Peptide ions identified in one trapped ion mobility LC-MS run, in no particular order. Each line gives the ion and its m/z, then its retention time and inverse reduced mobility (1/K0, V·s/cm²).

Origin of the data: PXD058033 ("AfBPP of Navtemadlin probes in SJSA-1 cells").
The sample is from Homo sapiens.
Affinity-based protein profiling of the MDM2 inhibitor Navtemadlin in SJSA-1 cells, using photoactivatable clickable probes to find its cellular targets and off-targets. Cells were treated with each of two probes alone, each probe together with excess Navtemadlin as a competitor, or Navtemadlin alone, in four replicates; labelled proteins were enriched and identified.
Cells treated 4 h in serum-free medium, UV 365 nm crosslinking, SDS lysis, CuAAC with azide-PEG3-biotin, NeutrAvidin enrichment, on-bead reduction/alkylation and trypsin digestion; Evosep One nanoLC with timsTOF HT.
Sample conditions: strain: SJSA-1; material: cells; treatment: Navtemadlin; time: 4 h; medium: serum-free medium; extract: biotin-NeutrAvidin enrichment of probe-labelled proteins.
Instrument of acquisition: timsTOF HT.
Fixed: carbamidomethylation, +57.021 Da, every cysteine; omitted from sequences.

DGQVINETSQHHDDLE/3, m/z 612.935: 6.3 min, 1/K0 0.873
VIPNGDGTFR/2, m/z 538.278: 7.3 min, 1/K0 0.887